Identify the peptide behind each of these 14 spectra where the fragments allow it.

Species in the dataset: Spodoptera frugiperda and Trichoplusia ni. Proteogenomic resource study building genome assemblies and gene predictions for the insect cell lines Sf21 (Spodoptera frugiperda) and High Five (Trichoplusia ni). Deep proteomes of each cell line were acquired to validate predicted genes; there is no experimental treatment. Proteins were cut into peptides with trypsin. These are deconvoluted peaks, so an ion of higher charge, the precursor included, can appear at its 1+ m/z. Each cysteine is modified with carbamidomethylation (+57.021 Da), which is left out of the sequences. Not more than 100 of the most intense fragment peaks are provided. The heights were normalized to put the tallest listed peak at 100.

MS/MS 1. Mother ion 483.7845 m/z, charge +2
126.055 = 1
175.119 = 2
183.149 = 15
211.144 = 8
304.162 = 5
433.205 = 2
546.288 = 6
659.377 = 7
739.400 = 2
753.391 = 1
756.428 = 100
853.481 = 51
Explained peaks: 175.12 = y1; 183.15 = a2; 211.14 = b2; 304.16 = y2; 433.21 = y3; 546.29 = y4; 659.38 = y5; 739.40 = y6-NH3; 756.43 = y6; 853.48 = y7
Best match: LPPLIEER, probability 99%

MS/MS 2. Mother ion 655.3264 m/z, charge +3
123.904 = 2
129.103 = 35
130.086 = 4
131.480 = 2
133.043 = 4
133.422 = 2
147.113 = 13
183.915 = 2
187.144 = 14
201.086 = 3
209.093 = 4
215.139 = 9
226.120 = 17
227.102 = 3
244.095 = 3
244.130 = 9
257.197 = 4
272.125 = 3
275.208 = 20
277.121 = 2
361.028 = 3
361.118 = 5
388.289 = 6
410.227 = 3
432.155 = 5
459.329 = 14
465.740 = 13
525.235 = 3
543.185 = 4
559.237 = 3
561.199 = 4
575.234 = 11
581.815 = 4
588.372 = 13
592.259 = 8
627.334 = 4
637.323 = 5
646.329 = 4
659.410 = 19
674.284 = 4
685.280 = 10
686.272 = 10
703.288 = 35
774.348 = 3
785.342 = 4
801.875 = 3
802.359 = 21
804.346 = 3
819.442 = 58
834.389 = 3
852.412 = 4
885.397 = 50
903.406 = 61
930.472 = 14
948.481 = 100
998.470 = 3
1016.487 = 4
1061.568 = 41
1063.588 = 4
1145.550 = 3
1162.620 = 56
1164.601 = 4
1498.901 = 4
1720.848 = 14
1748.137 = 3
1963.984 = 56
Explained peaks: 129.10 = y1-H2O; 130.09 = y1-NH3; 133.04 = immonium C(cam); 147.11 = y1; 187.14 = internal TI-CO; 201.09 = internal AE; 215.14 = internal TI; 226.12 = b2-H2O; 227.10 = b2-NH3; 244.10 = internal DQ; 244.13 = b2; 257.20 = y2-H2O; 272.13 = internal AEA; 275.21 = y2; 361.12 = internal ECA; 388.29 = y3; 410.23 = y7^2+; 432.16 = internal CAEA; 459.33 = y4; 465.74 = y8-H2O^2+; 575.23 = b5; 581.82 = y10^2+; 588.37 = y5; 659.41 = y6; 685.28 = b6-H2O; 686.27 = b6-NH3; 703.29 = b6; 785.34 = b7-NH3; 802.36 = b7; 819.44 = y7; 852.41 = y15-NH3^2+; 885.40 = b8-H2O; 903.41 = b8; 930.47 = y8-H2O; 948.48 = y8; 998.47 = b9-H2O; 1016.49 = b9; 1061.57 = y9; 1162.62 = y10; 1720.85 = y15
Best match: DKTDDQVTIECAEAIKK, probability 99%

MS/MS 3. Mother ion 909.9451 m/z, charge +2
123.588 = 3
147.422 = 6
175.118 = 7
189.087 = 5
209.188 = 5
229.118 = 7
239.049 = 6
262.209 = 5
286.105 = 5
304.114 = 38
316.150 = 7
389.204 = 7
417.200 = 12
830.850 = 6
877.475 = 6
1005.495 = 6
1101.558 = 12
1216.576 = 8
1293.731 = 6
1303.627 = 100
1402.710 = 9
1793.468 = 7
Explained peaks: 175.12 = y1; 189.09 = b2; 229.12 = internal DL; 286.11 = b3-H2O; 304.11 = b3; 316.15 = internal SDL; 389.20 = a4; 417.20 = b4; 1101.56 = y10; 1216.58 = y11; 1303.63 = y12; 1402.71 = y13
Best match: TSDLVSDSSSTNSILHR, probability 90%

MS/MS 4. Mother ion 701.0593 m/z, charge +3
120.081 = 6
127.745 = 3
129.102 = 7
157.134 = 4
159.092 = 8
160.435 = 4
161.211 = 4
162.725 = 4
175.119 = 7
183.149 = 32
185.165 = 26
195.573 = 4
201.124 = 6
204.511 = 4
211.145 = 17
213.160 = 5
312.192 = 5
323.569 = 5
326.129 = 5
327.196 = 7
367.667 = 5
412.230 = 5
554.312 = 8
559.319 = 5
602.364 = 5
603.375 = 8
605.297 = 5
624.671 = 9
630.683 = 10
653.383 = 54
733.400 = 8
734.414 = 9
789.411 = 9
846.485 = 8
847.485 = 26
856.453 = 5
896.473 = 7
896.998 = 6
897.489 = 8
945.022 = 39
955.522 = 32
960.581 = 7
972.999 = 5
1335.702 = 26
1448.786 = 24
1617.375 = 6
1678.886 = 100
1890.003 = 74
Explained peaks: 175.12 = y1; 183.15 = internal LP-CO; 185.17 = a2; 211.15 = internal LP; 213.16 = b2; 312.19 = internal PLT; 327.20 = y5^2+; 653.38 = b6; 789.41 = y13^2+; 896.47 = y15^2+; 945.02 = y16^2+; 955.52 = b17-NH3^2+; 1335.70 = y11; 1448.79 = b13; 1678.89 = y14
Best match: VLPLTELLEEPVDQPPRR, probability 90%

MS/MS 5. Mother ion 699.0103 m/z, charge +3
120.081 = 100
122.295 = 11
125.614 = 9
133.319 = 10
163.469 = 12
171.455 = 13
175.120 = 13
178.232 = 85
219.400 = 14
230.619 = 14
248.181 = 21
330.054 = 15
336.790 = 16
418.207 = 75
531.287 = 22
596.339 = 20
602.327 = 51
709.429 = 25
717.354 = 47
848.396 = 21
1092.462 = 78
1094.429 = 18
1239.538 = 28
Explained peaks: 120.08 = immonium F; 175.12 = y1; 418.21 = y4; 531.29 = y5; 596.34 = b6; 602.33 = y6; 709.43 = b7; 717.35 = y7; 848.40 = y8; 1092.46 = y10; 1239.54 = y11
Best match: QVAPSIIFFDEMDAIGGER, probability 99%

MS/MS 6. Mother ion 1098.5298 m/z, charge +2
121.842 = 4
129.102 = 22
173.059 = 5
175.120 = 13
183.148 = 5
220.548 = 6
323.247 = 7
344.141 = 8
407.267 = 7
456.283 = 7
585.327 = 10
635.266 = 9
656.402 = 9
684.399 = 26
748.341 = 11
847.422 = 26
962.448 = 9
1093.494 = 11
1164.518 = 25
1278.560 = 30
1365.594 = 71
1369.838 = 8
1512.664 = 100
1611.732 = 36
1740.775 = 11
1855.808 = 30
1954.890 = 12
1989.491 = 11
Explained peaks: 175.12 = y1; 323.25 = b3-H2O; 456.28 = b4; 585.33 = b5; 635.27 = y5; 656.40 = a6; 684.40 = b6; 748.34 = y6; 847.42 = y7; 962.45 = y8; 1093.49 = y9; 1164.52 = y10; 1278.56 = y11; 1365.59 = y12; 1512.66 = y13; 1611.73 = y14; 1740.78 = y15; 1855.81 = y16; 1954.89 = y17
Best match: KLVDEVFSNAMDVLSEEDR, probability 99%

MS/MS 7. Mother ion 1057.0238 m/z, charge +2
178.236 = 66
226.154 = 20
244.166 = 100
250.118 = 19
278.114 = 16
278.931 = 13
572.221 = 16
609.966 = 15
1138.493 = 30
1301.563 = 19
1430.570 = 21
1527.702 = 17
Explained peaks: 226.15 = y2-H2O; 244.17 = y2; 250.12 = a2; 278.11 = b2; 1138.49 = b9; 1301.56 = b10
Best match: NYFVAHNEYYEQVLVPK, probability 90%

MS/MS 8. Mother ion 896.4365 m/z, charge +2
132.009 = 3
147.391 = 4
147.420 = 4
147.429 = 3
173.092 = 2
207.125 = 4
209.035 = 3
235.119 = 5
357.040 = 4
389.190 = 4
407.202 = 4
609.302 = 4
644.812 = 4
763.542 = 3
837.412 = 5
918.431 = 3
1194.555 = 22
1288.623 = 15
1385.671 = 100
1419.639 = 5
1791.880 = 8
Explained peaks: 173.09 = b2; 207.13 = internal PH-CO; 235.12 = internal PH; 389.19 = b4-H2O; 407.20 = b4; 644.81 = y12^2+; 918.43 = y8; 1288.62 = y12; 1385.67 = y13
Best match: ATPHPPSVSPMSDDVVR, probability 90%

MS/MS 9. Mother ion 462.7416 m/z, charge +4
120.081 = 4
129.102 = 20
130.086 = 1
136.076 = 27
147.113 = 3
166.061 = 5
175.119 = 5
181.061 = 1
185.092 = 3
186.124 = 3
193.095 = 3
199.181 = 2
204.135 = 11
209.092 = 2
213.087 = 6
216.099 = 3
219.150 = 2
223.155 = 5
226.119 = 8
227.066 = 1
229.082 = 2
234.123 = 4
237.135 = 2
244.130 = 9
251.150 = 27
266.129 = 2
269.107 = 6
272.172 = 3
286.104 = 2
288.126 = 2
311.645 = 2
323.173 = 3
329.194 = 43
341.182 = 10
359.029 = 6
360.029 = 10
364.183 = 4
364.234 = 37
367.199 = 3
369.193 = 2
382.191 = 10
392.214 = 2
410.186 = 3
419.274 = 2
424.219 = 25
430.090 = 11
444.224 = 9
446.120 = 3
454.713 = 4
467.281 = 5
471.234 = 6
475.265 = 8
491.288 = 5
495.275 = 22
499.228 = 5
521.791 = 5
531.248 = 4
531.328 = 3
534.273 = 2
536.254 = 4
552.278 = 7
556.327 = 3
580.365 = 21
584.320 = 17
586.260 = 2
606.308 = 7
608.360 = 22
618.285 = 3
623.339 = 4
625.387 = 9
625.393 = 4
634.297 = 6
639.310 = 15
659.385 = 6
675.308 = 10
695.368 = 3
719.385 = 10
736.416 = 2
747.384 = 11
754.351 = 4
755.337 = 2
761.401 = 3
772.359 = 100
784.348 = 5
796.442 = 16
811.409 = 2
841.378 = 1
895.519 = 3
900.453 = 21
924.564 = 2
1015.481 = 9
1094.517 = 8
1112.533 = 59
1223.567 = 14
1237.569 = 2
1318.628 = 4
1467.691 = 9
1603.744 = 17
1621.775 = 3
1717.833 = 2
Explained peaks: 175.12 = y1; 199.18 = a2; 272.17 = y2; 329.19 = y3; 364.23 = b3; 467.28 = a4; 495.28 = b4; 580.37 = a5; 608.36 = b5; 719.39 = b6-NH3; 736.42 = b6; 754.35 = y8-NH3; 1094.52 = y11-NH3
Best match: LLHMLQPDKPGSSNGPR as its M+1 isotope, probability 45%; LLHMLCTKFCHLFK, probability 20%; something unlisted, probability 35%

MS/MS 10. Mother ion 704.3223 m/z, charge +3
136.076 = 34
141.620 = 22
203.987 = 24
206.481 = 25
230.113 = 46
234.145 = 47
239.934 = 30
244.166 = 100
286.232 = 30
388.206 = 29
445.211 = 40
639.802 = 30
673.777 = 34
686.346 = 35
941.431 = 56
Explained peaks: 136.08 = immonium Y; 230.11 = b2; 234.15 = y2; 639.80 = y11^2+; 941.43 = y18^2+
Best match: TQSDGASSVHSQDDSVYISK, probability 60%; something unlisted, probability 40%

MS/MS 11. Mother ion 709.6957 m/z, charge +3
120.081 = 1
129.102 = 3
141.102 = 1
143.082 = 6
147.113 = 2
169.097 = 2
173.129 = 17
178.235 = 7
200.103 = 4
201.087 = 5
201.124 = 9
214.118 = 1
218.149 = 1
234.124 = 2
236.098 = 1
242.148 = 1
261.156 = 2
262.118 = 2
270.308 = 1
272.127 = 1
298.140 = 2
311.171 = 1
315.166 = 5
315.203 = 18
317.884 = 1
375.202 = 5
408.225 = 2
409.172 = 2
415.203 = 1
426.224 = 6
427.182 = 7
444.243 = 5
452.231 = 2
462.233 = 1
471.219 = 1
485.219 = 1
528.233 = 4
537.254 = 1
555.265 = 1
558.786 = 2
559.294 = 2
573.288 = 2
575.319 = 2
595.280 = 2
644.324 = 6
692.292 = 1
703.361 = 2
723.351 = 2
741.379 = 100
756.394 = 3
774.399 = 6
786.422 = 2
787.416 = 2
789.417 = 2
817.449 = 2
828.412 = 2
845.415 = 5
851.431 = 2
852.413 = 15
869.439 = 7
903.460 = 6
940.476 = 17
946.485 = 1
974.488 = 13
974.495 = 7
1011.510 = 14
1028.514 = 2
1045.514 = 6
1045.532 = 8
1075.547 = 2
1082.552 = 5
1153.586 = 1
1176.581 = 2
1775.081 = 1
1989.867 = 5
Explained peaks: 120.08 = immonium F; 129.10 = y1-H2O; 141.10 = internal PA-CO; 143.08 = internal AA; 147.11 = y1; 169.10 = internal PA; 173.13 = a2; 200.10 = internal QA; 201.09 = internal AE; 201.12 = b2; 214.12 = internal VN; 218.15 = y2; 234.12 = internal NF-CO; 242.15 = internal LQ; 262.12 = internal NF; 298.14 = b3-NH3; 315.17 = b3; 315.20 = y3; 375.20 = internal NFL; 427.18 = internal PAEE; 444.24 = y4; 462.23 = b4; 573.29 = y5; 575.32 = b5; 644.32 = y6; 741.38 = y7; 851.43 = y8-H2O; 852.41 = y8-NH3; 869.44 = y8; 903.46 = b8; 940.48 = y9; 974.50 = b9; 1011.51 = y10; 1028.51 = b10-NH3; 1045.53 = b10; 1082.55 = y11; 1153.59 = y12
Best match: TVNFLQAEAAAAAQPAEEPAK, probability 99%

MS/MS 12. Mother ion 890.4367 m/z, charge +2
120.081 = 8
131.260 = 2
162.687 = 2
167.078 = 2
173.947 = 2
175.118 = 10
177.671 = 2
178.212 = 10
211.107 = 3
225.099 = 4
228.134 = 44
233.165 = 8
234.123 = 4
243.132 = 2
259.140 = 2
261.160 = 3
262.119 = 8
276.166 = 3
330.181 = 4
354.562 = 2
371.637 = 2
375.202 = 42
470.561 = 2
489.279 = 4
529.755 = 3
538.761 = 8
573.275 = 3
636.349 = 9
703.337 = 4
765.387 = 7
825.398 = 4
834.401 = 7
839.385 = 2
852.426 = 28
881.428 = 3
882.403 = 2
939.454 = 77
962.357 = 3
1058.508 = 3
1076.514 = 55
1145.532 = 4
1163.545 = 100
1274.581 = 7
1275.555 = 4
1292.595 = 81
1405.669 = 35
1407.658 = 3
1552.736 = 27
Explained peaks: 120.08 = immonium F; 175.12 = y1; 211.11 = b2-NH3; 225.10 = internal SH; 228.13 = b2; 233.17 = internal FL-CO; 234.12 = internal NF-CO; 243.13 = internal LE; 259.14 = y2-NH3; 261.16 = internal FL; 262.12 = internal NF; 276.17 = y2; 375.20 = b3; 489.28 = y4; 529.76 = y9-H2O^2+; 538.76 = y9^2+; 573.28 = y10-H2O^2+; 636.35 = y5; 703.34 = b12^2+; 765.39 = y6; 834.40 = y7-H2O; 852.43 = y7; 881.43 = precursor-H2O^2+; 939.45 = y8; 1058.51 = y9-H2O; 1076.51 = y9; 1145.53 = y10-H2O; 1163.55 = y10; 1274.58 = b11-NH3; 1275.56 = y11-NH3; 1292.60 = y11; 1405.67 = y12; 1552.74 = y13
Best match: LNFLESHSSEFNVTR, probability 99%

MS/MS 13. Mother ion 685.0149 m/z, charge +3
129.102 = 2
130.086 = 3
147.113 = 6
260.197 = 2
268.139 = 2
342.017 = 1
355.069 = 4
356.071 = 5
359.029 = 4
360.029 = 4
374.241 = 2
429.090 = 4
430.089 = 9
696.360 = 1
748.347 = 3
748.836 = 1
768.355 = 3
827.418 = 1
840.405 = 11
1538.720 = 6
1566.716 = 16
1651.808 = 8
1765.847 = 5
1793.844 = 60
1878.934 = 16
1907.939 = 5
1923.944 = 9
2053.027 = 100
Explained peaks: 129.10 = y1-H2O; 130.09 = y1-NH3; 147.11 = y1; 260.20 = y2; 268.14 = b2; 374.24 = y3; 748.35 = b12^2+; 768.36 = b6; 840.41 = b14^2+; 1538.72 = a13; 1566.72 = b13; 1765.85 = a15; 1793.84 = b15; 2053.03 = precursor
Best match: (pyro)-QRLEEEANEREQALNIK, probability 90%

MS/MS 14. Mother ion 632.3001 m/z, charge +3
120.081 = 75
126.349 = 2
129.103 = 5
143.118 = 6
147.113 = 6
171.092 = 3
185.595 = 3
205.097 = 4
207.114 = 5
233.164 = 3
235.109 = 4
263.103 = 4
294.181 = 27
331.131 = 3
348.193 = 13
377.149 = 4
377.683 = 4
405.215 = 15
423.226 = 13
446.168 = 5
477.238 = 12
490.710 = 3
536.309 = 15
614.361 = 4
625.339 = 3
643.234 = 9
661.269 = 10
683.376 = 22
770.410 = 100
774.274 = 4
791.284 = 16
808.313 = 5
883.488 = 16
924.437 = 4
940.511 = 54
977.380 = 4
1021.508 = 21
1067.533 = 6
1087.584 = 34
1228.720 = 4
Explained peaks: 120.08 = immonium F; 129.10 = y1-H2O; 147.11 = y1; 205.10 = internal FG; 235.11 = a2; 263.10 = b2; 294.18 = y2; 348.19 = internal ISF; 377.15 = b3; 405.22 = y3-H2O; 423.23 = y3; 446.17 = b4-H2O; 477.24 = internal SFIE; 536.31 = y4; 683.38 = y5; 770.41 = y6; 791.28 = b7-NH3; 808.31 = b7; 883.49 = y7; 940.51 = y8; 1087.58 = y9
Best match: FDNSNTEFGISFIEFK, probability 99%